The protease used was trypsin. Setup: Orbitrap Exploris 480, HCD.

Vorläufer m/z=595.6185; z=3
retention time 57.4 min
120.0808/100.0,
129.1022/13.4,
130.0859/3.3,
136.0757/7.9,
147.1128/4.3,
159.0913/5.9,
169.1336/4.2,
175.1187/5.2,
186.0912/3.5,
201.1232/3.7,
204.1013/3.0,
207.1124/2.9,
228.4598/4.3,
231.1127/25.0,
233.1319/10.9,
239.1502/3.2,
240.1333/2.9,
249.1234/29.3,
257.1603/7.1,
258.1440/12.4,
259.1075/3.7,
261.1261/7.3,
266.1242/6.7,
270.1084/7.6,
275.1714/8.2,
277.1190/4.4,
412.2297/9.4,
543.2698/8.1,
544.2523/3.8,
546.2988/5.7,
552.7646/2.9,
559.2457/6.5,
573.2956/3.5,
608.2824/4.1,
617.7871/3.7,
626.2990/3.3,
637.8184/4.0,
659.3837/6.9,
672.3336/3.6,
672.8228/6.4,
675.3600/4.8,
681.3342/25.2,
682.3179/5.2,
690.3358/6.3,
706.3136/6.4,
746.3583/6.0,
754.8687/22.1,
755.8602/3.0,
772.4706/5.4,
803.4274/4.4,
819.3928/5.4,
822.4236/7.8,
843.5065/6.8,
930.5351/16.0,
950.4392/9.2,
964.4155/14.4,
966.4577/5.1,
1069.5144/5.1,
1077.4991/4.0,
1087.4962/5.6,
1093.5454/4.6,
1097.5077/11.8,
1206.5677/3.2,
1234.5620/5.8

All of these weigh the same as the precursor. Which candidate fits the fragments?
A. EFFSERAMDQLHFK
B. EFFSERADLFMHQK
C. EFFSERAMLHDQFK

Answer: B (EFFSERADLFMHQK).

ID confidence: 99%
Explained peaks:
y(1)	147.1128
y(2)	275.1714
y(3)	412.2297
y(4)	543.2698
y(5)	690.3358
y(6)	803.4274
y(9)++	573.2956
y(10)++	637.8184
y(11)++	681.3342
y(12)++	754.8687
b(2)	277.1190
y(1)-H2O	129.1022
y(1)-NH3	130.0859
y(2)-H2O	257.1603
y(2)-NH3	258.1440
y(11)-H2O++	672.3336
y(11)-NH3++	672.8228
y(12)-NH3++	746.3583
y(13)-H2O++	819.3928
b(2)-H2O	259.1075
b(8)-H2O	964.4155
b(9)-H2O	1077.4991
a(2)	249.1234
internal HQ	266.1242
imm. F	120.0808
Looks chimeric with: M[Oxidation]LSALLTGVNR, 2+, precursor 595.83. Ions: y(1) 175.1187, b(2) 261.1261, y(5) 546.2988, y(6) 659.3837, y(7) 772.4706, y(8) 843.5065, y(9) 930.5351